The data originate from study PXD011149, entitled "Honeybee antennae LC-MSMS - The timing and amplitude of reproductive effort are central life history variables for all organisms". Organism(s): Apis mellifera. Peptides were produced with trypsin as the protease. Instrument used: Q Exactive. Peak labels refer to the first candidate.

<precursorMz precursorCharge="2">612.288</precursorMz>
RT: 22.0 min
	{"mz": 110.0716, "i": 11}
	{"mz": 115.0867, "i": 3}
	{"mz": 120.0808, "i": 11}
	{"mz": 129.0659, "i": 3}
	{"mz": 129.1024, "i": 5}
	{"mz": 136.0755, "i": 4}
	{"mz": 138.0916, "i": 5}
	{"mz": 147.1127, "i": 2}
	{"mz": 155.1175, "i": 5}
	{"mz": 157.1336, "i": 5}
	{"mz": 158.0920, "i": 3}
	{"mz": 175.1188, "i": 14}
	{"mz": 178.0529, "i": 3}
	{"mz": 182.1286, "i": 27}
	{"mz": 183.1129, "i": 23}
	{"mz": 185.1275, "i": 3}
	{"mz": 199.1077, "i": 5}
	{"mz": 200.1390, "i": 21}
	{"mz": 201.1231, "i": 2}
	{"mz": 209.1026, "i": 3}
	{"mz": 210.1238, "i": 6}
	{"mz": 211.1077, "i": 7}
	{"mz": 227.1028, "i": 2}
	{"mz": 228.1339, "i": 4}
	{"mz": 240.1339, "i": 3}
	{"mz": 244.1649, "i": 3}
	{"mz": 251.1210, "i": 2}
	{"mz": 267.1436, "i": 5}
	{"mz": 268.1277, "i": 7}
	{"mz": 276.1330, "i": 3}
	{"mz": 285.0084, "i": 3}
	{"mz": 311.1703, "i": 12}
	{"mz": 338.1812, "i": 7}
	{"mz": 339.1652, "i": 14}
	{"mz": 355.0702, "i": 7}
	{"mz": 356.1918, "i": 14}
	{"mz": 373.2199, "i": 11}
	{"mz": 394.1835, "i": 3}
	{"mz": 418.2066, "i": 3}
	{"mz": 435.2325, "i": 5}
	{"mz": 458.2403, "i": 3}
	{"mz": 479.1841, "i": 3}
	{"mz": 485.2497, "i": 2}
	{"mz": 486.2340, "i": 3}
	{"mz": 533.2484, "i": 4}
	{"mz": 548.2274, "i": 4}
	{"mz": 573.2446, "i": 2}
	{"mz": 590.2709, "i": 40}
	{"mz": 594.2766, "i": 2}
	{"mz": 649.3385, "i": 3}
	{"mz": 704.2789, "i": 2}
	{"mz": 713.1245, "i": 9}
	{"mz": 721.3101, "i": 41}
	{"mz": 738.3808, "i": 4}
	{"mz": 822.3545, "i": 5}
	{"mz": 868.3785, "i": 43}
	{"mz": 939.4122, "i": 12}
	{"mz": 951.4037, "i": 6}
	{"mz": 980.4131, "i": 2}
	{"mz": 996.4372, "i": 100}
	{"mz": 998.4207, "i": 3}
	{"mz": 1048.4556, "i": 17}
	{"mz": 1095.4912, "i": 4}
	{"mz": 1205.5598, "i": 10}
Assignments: 175.1188: y1; 373.2199: y3; 533.2484: y4; 590.2709: y5; 721.3101: y6; 868.3785: y7; 939.4122: y8; 996.4372: y9; 228.1339: b2; 356.1918: b4; 158.0920: y1-NH3; 573.2446: y5-NH3; 704.2789: y6-NH3; 210.1238: b2-H2O; 211.1077: b2-NH3; 267.1436: b3-H2O; 268.1277: b3-NH3; 338.1812: b4-H2O; 339.1652: b4-NH3; 485.2497: b5-H2O; 486.2340: b5-NH3; 200.1390: a2; 129.0659: int(GA); 199.1077: int(PT); 276.1330: int(GAF); 120.0808: Imm-F
Proposed sequence: QVGAFMGC[+57.0215]PTR
Confidence in the match: 0.99
PTMs: carbamidomethylation on C8; Chemical formula: C51H82N16O15S2; Calculated mass: 1222.5587 Da; Intensity explained: 63%; Backbone bonds with an ion: 8 of 10; Neutral mass: 1222.561 Da; Order not shown by the fragments: Q1-V2, P9-T10